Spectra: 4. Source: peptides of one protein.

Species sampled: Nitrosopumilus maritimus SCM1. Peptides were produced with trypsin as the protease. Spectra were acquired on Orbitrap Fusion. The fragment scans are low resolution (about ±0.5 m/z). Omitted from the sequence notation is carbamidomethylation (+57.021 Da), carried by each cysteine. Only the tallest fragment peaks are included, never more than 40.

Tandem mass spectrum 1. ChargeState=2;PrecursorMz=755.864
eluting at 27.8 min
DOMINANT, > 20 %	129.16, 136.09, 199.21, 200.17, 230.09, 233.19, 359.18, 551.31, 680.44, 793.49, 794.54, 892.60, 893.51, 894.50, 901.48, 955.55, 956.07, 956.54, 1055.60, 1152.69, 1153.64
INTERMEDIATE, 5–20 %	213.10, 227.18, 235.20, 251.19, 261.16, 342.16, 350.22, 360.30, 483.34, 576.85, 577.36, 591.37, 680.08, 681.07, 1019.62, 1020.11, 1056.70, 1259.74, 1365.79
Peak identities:
ion	m/z
y4	551.31
y5	680.44
y6	793.49
y7	892.60
y8	1055.60
y9	1152.69
y9^2	576.85
b2	230.09
b3	359.18
b2-17	213.10
b3-17	342.16
a5	591.37
imm Y	136.09
y6 13C	794.54
y8 13C	1056.70
y9 13C	1153.64
What it could be:
1) DNEPYVLEYNVR (confidence 99%)

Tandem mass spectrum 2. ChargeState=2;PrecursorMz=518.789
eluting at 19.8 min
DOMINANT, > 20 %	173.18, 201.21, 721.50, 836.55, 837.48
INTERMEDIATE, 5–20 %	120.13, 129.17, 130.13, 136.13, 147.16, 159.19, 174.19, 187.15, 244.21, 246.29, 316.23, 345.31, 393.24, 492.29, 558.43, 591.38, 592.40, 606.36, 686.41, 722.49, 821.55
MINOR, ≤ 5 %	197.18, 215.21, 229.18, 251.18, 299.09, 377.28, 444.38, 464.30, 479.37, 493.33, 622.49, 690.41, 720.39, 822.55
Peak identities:
ion	m/z
y1	147.16
y2	246.29
y3	345.31
y4	444.38
y5	558.43
y6	721.50
y7	836.55
b2	201.21
b3	316.23
b4	479.37
y1-18	129.17
y2-17	229.18
a2	173.18
imm Y	136.13
y6 13C	722.49
y7 13C	837.48
What it could be:
1) SLDYNVVVK (confidence 99%)

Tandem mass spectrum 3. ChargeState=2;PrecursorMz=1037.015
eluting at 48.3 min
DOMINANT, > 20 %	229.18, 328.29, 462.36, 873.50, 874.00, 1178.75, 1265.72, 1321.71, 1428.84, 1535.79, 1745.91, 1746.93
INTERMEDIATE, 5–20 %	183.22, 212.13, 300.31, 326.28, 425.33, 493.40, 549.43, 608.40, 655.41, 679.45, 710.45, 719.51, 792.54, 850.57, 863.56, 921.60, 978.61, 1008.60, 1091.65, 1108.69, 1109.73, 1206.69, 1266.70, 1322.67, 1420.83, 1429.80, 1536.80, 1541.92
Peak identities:
ion	m/z
y4	493.40
y5	608.40
y6	679.45
y7	792.54
y8	863.56
y9	978.61
y10	1091.65
y11	1206.69
y12	1321.71
y13	1420.83
y14	1535.79
y16	1745.91
y16^2	873.50
b2	229.18
b3	328.29
b4	425.33
b2-17	212.13
b8-17	850.57
a3	300.31
y12 13C	1322.67
y14 13C	1536.80
y16 13C	1746.93
What it could be:
1) NNVPIDVDDLDALADFAQK (confidence 99%)

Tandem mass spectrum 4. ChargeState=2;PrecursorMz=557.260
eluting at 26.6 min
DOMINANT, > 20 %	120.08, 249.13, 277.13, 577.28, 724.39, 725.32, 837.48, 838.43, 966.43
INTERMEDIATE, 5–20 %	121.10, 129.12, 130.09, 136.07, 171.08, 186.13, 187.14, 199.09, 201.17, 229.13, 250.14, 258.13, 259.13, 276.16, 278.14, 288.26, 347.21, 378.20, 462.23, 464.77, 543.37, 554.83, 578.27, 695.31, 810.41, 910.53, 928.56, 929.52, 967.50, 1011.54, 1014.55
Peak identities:
ion	m/z
y2	276.16
y3	347.21
y4	462.23
y5	577.28
y6	724.39
y7	837.48
y8	966.43
b2	277.13
y1-18	129.12
y2-18	258.13
a2	249.13
a7	810.41
y6 13C	725.32
What it could be:
1) FEIFDDAEK (confidence 99%)

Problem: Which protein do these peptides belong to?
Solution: Phosphoribosylamine--glycine ligase (purD, A9A4N7).

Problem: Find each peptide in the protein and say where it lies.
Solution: NNVPIDVDDLDALADFAQK (41-59), FEIFDDAEK (118-126), SLDYNVVVK (133-141), DNEPYVLEYNVR (274-285).

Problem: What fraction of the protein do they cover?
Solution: 49 of its 421 residues (12%).